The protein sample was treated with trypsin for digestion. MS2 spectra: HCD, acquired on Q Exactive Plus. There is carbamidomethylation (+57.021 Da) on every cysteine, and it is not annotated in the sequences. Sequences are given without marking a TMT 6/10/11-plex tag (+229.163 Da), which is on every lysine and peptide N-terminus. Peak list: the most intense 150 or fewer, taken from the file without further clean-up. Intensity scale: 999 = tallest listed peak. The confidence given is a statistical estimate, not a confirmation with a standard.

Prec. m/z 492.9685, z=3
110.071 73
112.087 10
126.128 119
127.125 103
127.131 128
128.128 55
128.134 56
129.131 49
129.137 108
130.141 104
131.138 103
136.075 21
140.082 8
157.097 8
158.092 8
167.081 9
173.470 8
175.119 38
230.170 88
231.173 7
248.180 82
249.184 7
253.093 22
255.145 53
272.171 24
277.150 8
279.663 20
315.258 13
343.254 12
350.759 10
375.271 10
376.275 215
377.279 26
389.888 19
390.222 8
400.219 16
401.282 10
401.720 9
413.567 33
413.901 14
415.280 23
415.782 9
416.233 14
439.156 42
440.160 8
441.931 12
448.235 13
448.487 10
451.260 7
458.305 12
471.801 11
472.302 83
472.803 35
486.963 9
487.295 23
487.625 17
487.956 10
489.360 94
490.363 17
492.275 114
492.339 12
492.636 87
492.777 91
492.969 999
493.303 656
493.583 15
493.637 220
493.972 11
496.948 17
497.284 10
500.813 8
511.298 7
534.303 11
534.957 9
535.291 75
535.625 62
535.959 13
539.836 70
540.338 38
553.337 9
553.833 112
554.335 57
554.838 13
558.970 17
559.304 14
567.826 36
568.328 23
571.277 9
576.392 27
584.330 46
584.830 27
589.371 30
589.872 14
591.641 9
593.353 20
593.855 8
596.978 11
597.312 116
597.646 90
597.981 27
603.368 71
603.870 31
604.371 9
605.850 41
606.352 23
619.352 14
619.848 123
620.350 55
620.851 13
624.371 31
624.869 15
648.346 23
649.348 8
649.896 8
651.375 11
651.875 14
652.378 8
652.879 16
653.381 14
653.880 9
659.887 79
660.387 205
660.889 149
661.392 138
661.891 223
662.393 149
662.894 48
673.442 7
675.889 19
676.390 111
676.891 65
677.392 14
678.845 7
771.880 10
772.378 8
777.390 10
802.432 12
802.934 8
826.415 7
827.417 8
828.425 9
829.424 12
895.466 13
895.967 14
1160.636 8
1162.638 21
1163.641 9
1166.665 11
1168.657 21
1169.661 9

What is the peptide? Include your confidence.
IKENYVPR, probability 0.99

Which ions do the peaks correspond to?
ion	m/z
y1	175.119
y2	272.171
y4	534.303
y5	648.346
y6	777.390
y7++	567.826
b1	343.254
b2++	350.759
b3++	415.280
b4++	472.302
b5++	553.833
b6++	603.368
y1-NH3	158.092
y2-NH3	255.145
a1	315.258
p-H2O+++	486.963
p-NH3+++	487.295
p+++	492.969
imm. R-NH3	112.087
imm. Y	136.075
whole tag	230.170
tag reporter	126.128
tag reporter	127.125
tag reporter	127.131
tag reporter	128.128
tag reporter	128.134
tag reporter	129.131
tag reporter	129.137
tag reporter	130.141
tag reporter	131.138
whole tag isotope	231.173
b3++ isotope	415.782
b4++ isotope	472.803
p-NH3+++ isotope	487.625
p-NH3+++ 2nd isotope	487.956
p+++ isotope	493.303
p+++ 2nd isotope	493.637
p+++ 3rd isotope	493.972
b5++ isotope	554.335
b5++ 2nd isotope	554.838
y7++ isotope	568.328
b6++ isotope	603.870
b6++ 2nd isotope	604.371
y5 isotope	649.348

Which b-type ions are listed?
b1, b2, b3, b4, b5 and b6.

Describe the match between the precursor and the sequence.
That is an error of -2.0 ppm, since the calculated m/z is 492.9695.

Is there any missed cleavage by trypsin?
1 missed, following K2.

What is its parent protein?
Putative pre-mRNA splicing factor (CTHT_0011550, G0S0X2, Chaetomium thermophilum), residues 396 to 403.